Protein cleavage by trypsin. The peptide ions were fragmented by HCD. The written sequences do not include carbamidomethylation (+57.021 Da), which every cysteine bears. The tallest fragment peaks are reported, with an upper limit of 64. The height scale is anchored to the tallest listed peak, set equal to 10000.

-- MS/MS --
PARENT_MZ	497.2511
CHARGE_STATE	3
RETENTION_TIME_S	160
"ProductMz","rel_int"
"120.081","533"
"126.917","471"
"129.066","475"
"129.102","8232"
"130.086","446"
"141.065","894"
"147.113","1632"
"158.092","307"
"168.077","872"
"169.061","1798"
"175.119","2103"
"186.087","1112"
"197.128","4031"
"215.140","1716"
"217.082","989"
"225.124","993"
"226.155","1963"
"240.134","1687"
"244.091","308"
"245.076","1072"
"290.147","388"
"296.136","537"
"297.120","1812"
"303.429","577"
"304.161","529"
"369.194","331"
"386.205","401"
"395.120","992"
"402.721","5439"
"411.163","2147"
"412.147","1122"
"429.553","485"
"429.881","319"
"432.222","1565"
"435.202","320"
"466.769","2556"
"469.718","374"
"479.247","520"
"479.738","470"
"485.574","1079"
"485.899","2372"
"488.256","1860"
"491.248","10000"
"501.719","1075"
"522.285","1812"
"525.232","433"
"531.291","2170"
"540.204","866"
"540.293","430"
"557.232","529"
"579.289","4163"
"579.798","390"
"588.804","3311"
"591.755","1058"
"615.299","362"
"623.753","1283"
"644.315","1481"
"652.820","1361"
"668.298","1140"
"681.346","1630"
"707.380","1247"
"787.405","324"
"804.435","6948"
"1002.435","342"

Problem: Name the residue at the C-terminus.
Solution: Arginine [R].

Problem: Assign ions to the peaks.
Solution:
175.119,y1
304.161,y2
432.222,y3
579.289,y4
290.147,y4++
707.380,y5
804.435,y6
402.721,y6++
466.769,y7++
531.291,y8++
588.804,y9++
681.346,y11++
186.087,b2
787.405,y6-NH3
522.285,y8-H2O++
579.798,y9-H2O++
644.315,y10-NH3++
168.077,b2-H2O
169.061,b2-NH3
296.136,b3-H2O
297.120,b3-NH3
411.163,b4-H2O
412.147,b4-NH3
540.204,b5-H2O
668.298,b6-H2O
158.092,a2
491.248,parent-H2O+++
217.082,int(DE-CO)
226.155,int(KP)
244.091,int(QD)
245.076,int(DE)
120.081,immonium F

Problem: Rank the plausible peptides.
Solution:
* QGQDEKPKFQER, almost certain

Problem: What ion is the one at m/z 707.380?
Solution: That peak, m/z 707.380, is y5: the last 5 residues (KFQER), charge 1+.

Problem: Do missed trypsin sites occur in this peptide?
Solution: The count is 1, after K8.

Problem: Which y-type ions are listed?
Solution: y1, y2, y3, y4, y5, y6, y7, y8, y9 and y11.